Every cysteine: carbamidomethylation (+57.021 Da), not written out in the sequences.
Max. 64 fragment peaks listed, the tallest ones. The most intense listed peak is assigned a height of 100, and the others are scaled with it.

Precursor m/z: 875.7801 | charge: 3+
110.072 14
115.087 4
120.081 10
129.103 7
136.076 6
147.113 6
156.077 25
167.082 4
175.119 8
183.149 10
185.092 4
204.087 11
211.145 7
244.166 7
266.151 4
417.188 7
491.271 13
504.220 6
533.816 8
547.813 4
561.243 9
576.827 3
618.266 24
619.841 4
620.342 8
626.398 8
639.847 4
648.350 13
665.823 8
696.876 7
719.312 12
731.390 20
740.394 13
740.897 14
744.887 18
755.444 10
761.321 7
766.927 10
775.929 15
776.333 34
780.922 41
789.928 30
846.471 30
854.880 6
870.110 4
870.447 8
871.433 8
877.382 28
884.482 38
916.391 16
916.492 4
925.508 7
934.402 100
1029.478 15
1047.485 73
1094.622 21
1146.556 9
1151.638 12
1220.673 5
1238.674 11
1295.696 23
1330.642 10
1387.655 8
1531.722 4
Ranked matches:
1. KRLEVEEPLGSGPSVLGTGTGGSGGFH	very strong, 99%
Modifications: none
Calculated monoisotopic mass: 2624.3194 Da
Intensity explained: 86%
Backbone bonds with an ion: 20 of 26
Order not fixed by the main ion series: K1-V5, G24-F26
Peaks accounted for:
m/z 156.077: y1
m/z 417.188: y4
m/z 504.220: y5
m/z 561.243: y6
m/z 618.266: y7
m/z 719.312: y8
m/z 776.333: y9
m/z 877.382: y10
m/z 934.402: y11
m/z 1047.485: y12
m/z 1146.556: y13
m/z 1330.642: y15
m/z 665.823: y15 2+
m/z 1387.655: y16
m/z 1531.722: y18
m/z 871.433: y20 2+
m/z 626.398: b5
m/z 755.444: b6
m/z 884.482: b7
m/z 491.271: b8 2+
m/z 1094.622: b9
m/z 547.813: b9 2+
m/z 1151.638: b10
m/z 1238.674: b11
m/z 619.841: b11 2+
m/z 1295.696: b12
m/z 648.350: b12 2+
m/z 696.876: b13 2+
m/z 740.394: b14 2+
m/z 789.928: b15 2+
m/z 846.471: b16 2+
m/z 925.508: b18 2+
m/z 916.391: y11-H2O
m/z 1029.478: y12-H2O
m/z 1220.673: b11-H2O
m/z 731.390: b14-H2O 2+
m/z 780.922: b15-H2O 2+
m/z 916.492: b18-H2O 2+
m/z 870.110: precursor-NH3 3+
m/z 167.082: internal PS-H2O
m/z 183.149: internal PL-CO
m/z 185.092: internal PS
m/z 211.145: internal PL
m/z 110.072: immonium H
m/z 120.081: immonium F
m/z 740.897: b14 2+ isotope
m/z 870.447: precursor-NH3 3+ isotope

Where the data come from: The sample analysed here came from Homo sapiens. Sample details: material: kidney tissue; method: LC-MS/MS, Q Exactive HF. Fragmented by HCD.